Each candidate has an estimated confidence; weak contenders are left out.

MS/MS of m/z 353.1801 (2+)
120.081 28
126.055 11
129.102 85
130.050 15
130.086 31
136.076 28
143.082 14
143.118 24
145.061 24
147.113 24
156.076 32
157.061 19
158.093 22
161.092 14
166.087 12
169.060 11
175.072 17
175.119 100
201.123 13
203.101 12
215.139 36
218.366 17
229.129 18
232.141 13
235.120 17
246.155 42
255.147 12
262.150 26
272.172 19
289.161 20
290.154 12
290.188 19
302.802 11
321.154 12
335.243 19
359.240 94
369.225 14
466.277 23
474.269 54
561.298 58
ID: GSSDLAR
Estimated confidence: strong
Could also be: nothing close
PTMs: none
Formula: C27H48N10O12
Calculated monoisotopic mass: 704.3453 Da
Precursor mass error: +0.5 ppm
Intensity explained: 38%
Bond coverage: 5 of 6
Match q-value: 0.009
Neutral mass: 704.346 Da
Stretches of unproven order: G1-S2
Assignments: {"b(2)": 145.061, "y(1)-17": 158.093, "y(1)": 175.119, "y(2)-17": 229.129, "y(2)": 246.155, "y(3)": 359.240, "y(4)": 474.269, "y(5)": 561.298}

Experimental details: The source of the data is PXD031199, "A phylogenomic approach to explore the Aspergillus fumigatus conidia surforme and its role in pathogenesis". Sample details: material: conidial surface peptides (trypsin shaving); medium: potato dextrose agar. Digestion protease: trypsin. The instrument was Q Exactive HF.